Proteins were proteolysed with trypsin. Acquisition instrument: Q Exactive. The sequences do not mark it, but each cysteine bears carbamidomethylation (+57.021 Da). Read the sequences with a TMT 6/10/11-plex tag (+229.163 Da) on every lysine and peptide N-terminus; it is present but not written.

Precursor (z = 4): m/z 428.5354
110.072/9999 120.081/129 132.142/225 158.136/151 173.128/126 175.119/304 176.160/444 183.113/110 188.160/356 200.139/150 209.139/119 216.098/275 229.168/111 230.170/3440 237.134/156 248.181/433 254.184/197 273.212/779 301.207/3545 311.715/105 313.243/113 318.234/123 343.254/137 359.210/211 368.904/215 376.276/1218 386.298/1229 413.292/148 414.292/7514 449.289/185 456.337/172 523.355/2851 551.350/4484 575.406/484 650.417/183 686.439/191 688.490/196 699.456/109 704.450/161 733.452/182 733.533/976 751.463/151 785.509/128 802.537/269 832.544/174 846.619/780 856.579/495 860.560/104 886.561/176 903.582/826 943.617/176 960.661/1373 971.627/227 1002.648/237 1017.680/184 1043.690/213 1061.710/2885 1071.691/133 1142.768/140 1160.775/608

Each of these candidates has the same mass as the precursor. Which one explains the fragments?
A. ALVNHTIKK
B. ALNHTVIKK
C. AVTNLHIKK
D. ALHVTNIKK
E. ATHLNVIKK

D

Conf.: 0.99
Peak assignments: immonium H 110.072, b2 414.292, b3 551.350, b1 301.207, tag ion 230.170, y5 1061.710, a3 523.355, y4 960.661, a2 386.298, y1 376.276, y2 733.533, y3 846.619, a1 273.212, y6 1160.775, int(TN) 216.098, y5-H2O 1043.690, int(TNIK) 686.439, b4 650.417, b5-H2O 733.452, int(HV) 237.134, b5 751.463, y6-H2O 1142.768, int(HV-CO) 209.139